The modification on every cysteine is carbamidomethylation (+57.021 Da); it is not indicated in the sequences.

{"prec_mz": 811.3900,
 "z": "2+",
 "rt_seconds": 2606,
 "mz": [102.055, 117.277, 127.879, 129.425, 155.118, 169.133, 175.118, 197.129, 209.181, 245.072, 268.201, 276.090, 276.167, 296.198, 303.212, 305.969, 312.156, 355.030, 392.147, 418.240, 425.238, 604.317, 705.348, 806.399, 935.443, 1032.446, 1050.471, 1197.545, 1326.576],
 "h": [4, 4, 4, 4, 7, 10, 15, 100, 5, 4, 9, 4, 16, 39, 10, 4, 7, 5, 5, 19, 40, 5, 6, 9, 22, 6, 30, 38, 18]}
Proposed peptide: (+26)-LGVEFDETTADDRK
Confidence in the match: 90%
Mods: an acetaldehyde adduct on the N-terminus; Bond coverage: 9 of 13; Protein match: Fatty acid-binding protein, heart (FABP3, P05413); Residues whose order the peaks leave open: L1-G2, T9-D11, R13-K14
Explained peaks: 303.212 (y2) | 418.240 (y3) | 705.348 (y6) | 806.399 (y7) | 935.443 (y8) | 1050.471 (y9) | 1197.545 (y10) | 1326.576 (y11) | 197.129 (b2) | 296.198 (b3) | 425.238 (b4) | 1032.446 (y9-H2O) | 169.133 (a2) | 268.201 (a3) | 392.147 (int EFD) | 102.055 (imm. E)

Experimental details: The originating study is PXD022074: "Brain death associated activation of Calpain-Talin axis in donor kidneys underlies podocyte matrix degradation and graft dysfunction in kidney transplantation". The biological source of the sample is Homo sapiens. Enzyme: trypsin. Which instrument? Q Exactive HF.